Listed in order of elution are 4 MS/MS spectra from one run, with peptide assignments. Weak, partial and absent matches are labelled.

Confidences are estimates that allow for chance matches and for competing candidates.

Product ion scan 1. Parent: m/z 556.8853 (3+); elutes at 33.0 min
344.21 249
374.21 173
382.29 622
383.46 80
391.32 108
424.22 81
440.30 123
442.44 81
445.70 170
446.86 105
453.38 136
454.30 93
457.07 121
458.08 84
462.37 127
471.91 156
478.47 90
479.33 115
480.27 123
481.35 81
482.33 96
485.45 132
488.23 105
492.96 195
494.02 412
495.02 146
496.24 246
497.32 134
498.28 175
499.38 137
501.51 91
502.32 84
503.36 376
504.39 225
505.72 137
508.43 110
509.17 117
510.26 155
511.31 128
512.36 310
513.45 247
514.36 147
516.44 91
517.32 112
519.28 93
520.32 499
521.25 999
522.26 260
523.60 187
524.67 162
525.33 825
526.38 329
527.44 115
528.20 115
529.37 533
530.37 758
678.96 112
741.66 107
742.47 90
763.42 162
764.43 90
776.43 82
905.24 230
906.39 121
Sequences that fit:
* GESAGY(ph)MEPYEAQR via the M+1 peak	55%
* GES(ph)AGYMEPYEAQR via the M+1 peak	5%
* something unlisted	40%
The peaks do not settle the modification site.
Fragment annotation under the best match:
y6++	382.29
y4+	503.36
y8++	512.36
b8+	905.24
y3+	374.21
y6+	763.42
b8++	453.38
b8+ M+1	906.39
y6+ M+1	764.43

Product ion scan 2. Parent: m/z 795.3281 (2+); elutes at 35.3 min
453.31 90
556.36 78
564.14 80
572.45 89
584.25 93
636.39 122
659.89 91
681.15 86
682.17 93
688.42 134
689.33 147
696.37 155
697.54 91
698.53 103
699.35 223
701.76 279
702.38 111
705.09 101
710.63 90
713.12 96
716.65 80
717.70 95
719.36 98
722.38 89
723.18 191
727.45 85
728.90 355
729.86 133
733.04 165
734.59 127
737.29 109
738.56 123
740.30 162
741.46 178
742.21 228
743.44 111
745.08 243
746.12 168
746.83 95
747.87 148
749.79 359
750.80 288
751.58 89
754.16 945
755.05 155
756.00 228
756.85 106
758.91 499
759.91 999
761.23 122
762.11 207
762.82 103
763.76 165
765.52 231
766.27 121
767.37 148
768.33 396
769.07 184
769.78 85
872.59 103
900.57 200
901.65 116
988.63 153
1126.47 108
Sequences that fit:
* EGHM(ox)MDALY(ph)AQVK via the M+1 peak	20%
* EGHMM(ox)DALY(ph)AQVK via the M+1 peak	5%
* something unlisted	75%
The peaks do not settle the modification site.
Fragment annotation under the best match:
y5+	688.42
b9-H2O+	1126.47
y7+	872.59
b5-H2O+	584.25

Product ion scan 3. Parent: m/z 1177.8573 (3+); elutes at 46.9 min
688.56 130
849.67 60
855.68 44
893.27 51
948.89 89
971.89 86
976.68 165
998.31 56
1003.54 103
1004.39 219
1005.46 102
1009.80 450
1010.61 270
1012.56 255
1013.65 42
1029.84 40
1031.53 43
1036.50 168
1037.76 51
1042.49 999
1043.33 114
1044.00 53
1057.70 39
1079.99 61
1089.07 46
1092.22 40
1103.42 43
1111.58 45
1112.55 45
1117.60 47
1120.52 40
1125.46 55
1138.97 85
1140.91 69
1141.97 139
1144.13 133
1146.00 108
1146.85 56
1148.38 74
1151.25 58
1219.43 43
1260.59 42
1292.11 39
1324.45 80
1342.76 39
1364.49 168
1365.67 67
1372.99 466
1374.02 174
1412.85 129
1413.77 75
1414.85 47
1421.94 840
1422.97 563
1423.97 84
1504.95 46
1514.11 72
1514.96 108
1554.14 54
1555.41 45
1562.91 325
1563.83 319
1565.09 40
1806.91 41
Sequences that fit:
* EYIPGQPPLSQSS(ph)DSS(ph)PTRNSEPAGLETPEAK via the M+2 peak	15%
* EYIPGQPPLS(ph)QSSDSS(ph)PTRNSEPAGLETPEAK via the M+2 peak	15%
* EYIPGQPPLSQS(ph)SDSS(ph)PTRNSEPAGLETPEAK via the M+2 peak	10%
* EYIPGQPPLSQSSDS(ph)S(ph)PTRNSEPAGLETPEAK via the M+2 peak	10%
* something unlisted	50%
The peaks do not settle the modification site.
Fragment annotation under the best match:
y29+++	1042.49
y26++	1421.94
y29-H3PO4+++ or y28+++	1009.80
y29++	1562.91
y10+	1012.56
y29-H2O+++	1036.50
y25-H2O++	1364.49
y11+	1141.97
b6+	688.56
y26-H2O++	1412.85
b21-H3PO4++	1146.00
y25-H3PO4++	1324.45
y21-H3PO4++	1111.58
y23-H3PO4++	1219.43
y10+ M+1	1013.65
y13+	1342.76

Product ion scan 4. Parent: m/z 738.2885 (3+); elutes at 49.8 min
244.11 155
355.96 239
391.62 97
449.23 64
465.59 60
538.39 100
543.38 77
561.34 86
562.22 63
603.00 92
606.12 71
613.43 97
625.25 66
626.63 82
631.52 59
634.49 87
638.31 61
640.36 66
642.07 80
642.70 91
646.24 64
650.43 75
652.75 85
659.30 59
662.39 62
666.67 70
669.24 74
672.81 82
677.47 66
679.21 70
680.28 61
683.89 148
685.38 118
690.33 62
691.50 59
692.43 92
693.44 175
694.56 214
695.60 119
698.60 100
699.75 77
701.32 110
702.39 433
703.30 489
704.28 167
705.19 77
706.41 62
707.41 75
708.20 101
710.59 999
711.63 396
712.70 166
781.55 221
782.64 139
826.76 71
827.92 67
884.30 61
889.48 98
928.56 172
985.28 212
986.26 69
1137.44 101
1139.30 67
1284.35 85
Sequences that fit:
* DNDSESDY(ph)MFM(ox)APGAGAIPK via the M+1 peak	75%
* DNDSES(ph)DYMFM(ox)APGAGAIPK via the M+1 peak	5%
* DN(deam)DSESDY(ph)MFM(ox)APGAGAIPK	5%
* something unlisted	15%
Fragment annotation under the best match:
y8+	710.59
y8+ M+1	711.63
y8++	355.96
y9+	781.55
b18++	985.28
y8-NH3+	693.44
y10+ or b17++	928.56
y2+	244.11
y9+ M+1	782.64
b9+	1137.44
y11++ or y6-H2O+	538.39
y7+	613.43
y8-H2O+	692.43
b10++	642.70
b5+	561.34
b10+	1284.35
b11-H2O++	707.41

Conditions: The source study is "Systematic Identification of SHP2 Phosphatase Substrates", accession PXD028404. Derived from Homo sapiens. Digest: trypsin. The instrument was LTQ Orbitrap Velos, and the fragmentation method was CID. The fragment scans are low resolution (about ±0.5 m/z).